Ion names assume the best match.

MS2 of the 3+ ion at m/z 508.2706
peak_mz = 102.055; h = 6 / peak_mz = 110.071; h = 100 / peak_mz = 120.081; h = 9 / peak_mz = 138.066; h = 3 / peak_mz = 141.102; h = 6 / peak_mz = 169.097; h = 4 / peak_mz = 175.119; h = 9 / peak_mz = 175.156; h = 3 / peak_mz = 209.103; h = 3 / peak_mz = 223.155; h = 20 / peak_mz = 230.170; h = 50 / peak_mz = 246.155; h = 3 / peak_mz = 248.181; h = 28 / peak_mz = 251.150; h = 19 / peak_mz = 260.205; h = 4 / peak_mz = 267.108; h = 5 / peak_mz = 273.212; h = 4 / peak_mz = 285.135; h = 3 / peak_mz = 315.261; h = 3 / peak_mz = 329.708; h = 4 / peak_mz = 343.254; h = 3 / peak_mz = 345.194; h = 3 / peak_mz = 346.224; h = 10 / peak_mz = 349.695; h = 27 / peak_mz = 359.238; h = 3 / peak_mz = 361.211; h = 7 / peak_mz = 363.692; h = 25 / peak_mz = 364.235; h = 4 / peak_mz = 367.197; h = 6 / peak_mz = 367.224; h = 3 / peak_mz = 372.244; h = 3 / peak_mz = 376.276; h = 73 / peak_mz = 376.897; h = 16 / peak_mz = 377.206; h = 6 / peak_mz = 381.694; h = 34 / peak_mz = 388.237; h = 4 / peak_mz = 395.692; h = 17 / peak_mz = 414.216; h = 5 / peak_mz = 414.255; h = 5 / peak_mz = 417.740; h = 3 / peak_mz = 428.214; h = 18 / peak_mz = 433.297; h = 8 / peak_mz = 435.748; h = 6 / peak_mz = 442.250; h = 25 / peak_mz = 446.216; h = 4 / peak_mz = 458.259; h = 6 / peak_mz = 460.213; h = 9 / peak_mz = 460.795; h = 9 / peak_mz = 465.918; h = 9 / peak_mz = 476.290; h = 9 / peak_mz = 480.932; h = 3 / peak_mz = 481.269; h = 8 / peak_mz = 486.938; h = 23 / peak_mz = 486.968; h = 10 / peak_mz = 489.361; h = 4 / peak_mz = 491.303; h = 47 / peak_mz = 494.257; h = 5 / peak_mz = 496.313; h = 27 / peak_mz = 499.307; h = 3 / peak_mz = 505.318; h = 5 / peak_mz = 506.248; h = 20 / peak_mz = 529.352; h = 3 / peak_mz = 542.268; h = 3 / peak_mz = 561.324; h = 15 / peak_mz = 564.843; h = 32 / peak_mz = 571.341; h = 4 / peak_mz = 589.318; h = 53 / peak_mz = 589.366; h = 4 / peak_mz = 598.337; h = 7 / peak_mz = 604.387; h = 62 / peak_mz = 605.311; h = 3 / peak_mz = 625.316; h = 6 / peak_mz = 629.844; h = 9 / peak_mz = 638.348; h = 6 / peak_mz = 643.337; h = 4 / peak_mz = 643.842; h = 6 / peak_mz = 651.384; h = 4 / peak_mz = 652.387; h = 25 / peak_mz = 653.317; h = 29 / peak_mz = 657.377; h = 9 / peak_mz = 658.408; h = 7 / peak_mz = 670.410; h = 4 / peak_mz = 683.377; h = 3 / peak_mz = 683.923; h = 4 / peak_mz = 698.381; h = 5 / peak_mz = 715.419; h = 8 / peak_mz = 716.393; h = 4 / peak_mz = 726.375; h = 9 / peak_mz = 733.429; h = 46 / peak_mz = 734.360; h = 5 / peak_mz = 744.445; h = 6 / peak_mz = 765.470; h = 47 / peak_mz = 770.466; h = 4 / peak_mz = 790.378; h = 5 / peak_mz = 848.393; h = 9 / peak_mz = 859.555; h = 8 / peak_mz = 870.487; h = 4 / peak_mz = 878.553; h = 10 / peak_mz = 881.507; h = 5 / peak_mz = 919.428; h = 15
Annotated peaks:
| m/z | ion |
|---|---|
| 102.055 | imm. E |
| 110.071 | imm. H |
| 120.081 | imm. F |
| 230.170 | whole tag |
| 246.155 | y2++ |
| 376.276 | y1 |
| 377.206 | b1 |
| 395.692 | b4++ |
| 435.748 | y5++ |
| 442.250 | b2-CH4SO |
| 460.213 | b5++ |
| 486.938 | p-CH4SO+++ |
| 491.303 | y2 |
| 506.248 | b2 |
| 589.318 | b3-CH4SO |
| 604.387 | y3 |
| 625.316 | a3 |
| 653.317 | b3 |
| 715.419 | y4-H2O |
| 726.375 | b4-CH4SO |
| 733.429 | y4 |
| 790.378 | b4 |
| 870.487 | y5 |
Peptide: [TMT6plex]-M[Oxidation]EFHELDK[TMT6plex] - 0.99
Modifications: a TMT 6/10/11-plex tag on the N-terminus, oxidation on M1 and a TMT 6/10/11-plex tag on K8
Chemical formula: C62[13C]8H109N13[15N]2O20S
Theoretical neutral mass: 1521.7903 Da
Explained intensity: 48%
Backbone bonds with an ion: 7 of 7
Protein: Phosphomannomutase (PMM2, A0ABI7WPV6)
Residues: 142-149
Protein's organism: Felis catus
Observed mass: 1521.790 Da

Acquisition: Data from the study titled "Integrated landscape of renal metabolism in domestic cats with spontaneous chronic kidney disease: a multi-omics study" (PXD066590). The sample was taken from Felis catus. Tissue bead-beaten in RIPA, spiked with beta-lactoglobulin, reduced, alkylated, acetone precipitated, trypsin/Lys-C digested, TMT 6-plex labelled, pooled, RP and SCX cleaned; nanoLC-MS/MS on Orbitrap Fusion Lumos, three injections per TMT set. Sample conditions: material: kidney medulla. The digestion used trypsin. The instrument was Orbitrap Fusion Lumos.